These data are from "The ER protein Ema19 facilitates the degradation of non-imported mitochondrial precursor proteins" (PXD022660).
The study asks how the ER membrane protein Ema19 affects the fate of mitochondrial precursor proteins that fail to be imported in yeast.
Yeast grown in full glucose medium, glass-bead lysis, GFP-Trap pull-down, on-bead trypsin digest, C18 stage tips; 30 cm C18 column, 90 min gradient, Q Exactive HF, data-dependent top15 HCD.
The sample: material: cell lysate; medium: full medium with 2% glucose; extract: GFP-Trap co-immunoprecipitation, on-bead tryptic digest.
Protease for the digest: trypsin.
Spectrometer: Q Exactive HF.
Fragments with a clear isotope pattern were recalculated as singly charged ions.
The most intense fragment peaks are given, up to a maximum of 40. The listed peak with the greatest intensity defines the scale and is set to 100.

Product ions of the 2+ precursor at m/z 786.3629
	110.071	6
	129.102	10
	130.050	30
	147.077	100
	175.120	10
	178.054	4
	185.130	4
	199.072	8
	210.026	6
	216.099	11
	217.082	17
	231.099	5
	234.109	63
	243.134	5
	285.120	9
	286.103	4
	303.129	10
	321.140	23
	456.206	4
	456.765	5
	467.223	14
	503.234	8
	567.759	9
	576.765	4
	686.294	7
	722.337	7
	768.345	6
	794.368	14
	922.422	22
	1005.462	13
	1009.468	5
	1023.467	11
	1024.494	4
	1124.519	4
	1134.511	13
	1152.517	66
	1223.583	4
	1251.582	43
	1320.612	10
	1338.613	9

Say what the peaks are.
y1 +Q 147.077; y2 +S 234.109; y3 +S 321.140; b2 +LE 243.134; b4 +SH 467.223; b7 +PTE 794.368; b8 +Q 922.422; b9 +T 1023.467; b10 +E 1152.517; b10²⁺ 576.765; b11 +V 1251.582; b12 +S 1338.613; y1-NH3 130.050; y2-H2O 216.099; y2-NH3 217.082; y3-H2O 303.129; b9-H2O 1005.462; b9-H2O²⁺ 503.234; b10-H2O 1134.511; b10-H2O²⁺ 567.759; b12-H2O 1320.612; a10 1124.519; a11 1223.583; int(TE) 231.099; int(PTEQ) 456.206; int(PTEQTE) 686.294; H immonium 110.071

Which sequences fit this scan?
LESHPTEQTEVSSQ [99%]

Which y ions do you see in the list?
y1, y2 and y3.